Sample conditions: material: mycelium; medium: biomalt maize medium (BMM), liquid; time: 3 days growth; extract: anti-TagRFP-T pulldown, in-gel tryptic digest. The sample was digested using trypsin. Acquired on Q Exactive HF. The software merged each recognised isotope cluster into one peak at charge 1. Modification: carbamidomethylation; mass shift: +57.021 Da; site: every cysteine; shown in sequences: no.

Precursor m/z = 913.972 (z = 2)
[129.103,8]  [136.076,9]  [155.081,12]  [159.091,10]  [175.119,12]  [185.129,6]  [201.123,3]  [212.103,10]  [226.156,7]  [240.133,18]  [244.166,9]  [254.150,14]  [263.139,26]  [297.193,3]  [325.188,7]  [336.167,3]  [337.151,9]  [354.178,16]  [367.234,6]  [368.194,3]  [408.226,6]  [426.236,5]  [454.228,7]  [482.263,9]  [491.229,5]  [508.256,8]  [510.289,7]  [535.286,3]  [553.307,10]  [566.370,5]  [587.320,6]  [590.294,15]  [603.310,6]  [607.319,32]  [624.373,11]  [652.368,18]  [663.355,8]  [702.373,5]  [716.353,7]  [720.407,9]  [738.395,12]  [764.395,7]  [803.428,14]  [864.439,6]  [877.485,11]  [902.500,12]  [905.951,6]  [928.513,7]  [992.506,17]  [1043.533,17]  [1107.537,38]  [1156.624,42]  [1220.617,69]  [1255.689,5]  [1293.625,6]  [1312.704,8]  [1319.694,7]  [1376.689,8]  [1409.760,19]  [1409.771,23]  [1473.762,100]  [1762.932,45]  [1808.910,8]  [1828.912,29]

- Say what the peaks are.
  175.119  y1
663.355  y5
764.395  y6
877.485  y7
992.506  y8
1107.537  y9
1220.617  y10
1319.694  y11
1376.689  y12
1473.762  y13
240.133  b2
354.178  b3
508.256  b5
607.319  b6
720.407  b7
928.513  y8-CH4SO
1043.533  y9-CH4SO
1156.624  y10-CH4SO
1255.689  y11-CH4SO
1312.704  y12-CH4SO
1409.771  y13-CH4SO
336.167  b3-H2O
337.151  b3-NH3
491.229  b5-NH3
590.294  b6-NH3
1293.625  b12-H2O
155.081  internal-PG
212.103  internal-NP
254.150  internal-PGV
367.234  internal-PGVL
368.194  internal-NPGV
482.263  internal-PGVLD

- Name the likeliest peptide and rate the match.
  1. [Gln->pyro-Glu]-QKNPGVLDDLTM[Oxidation]EVLR (secure, 99%)